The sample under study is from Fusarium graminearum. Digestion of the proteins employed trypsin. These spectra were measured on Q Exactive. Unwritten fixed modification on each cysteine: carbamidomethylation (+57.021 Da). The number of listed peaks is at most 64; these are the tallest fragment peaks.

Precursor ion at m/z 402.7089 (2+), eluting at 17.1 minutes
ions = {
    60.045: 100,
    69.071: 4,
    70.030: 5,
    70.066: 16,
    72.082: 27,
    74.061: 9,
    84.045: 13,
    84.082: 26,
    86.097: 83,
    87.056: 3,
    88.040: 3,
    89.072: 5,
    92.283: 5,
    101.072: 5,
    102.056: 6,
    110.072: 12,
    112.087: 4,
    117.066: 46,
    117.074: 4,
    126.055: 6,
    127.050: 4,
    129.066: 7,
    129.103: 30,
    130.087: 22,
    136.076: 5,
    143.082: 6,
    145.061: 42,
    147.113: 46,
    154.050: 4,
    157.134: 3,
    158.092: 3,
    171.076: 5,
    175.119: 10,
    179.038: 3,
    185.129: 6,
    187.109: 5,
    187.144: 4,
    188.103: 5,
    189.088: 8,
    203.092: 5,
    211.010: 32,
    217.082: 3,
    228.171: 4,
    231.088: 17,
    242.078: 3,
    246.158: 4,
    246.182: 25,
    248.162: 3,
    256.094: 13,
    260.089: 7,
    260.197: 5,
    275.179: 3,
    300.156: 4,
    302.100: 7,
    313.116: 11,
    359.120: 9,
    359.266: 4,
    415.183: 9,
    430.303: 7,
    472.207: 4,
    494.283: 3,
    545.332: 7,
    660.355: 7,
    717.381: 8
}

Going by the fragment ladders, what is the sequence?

At charge 2+, a precursor m/z of 402.7089 gives a neutral mass of 803.403 Da.

y series read C-terminus first; origin at water plus a proton (19.018):
y1 147.113: +128.095 = K
y2 246.182: +99.069 = V
y3 359.266: +113.084 = L/I
y4 430.303: +71.037 = A
y5 545.332: +115.029 = maybe D
y6 660.355: +115.023 = D
y7 717.381: +57.026 = G
The last y ion falls 87.03 short of MH+, which corresponds to S

b ladder (N-terminus first), start = proton (1.007):
b2 145.061: +144.054 = possibly G + S (order not shown)
b3 260.089: +115.028 = D

These steps get as far as SGD<115.029>ALVK, leaving the gaps open. L is written for L/I.

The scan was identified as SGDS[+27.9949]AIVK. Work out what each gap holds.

- S[+27.9949]: calculated 115.027, observed 115.029
The whole peptide comes to 803.402 Da, against 803.403 measured.

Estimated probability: 0.90
Peaks accounted for: 60.045 a1 | 72.082 immonium V | 84.082 immonium K-NH3 | 86.097 immonium L/I | 88.040 immonium D | 117.066 a2 | 127.050 b2-H2O | 129.103 y1-H2O | 130.087 y1-NH3 | 145.061 b2 | 147.113 y1 | 157.134 int. AI-CO | 185.129 int. AI | 228.171 y2-H2O | 242.078 b3-H2O | 246.182 y2 | 260.089 b3 | 300.156 int. S[+27.9949]AI | 302.100 int. DS[+27.9949]A | 359.120 int. GDS[+27.9949]A | 359.266 y3 | 415.183 int. DS[+27.9949]AI | 430.303 y4 | 545.332 y5 | 660.355 y6 | 717.381 y7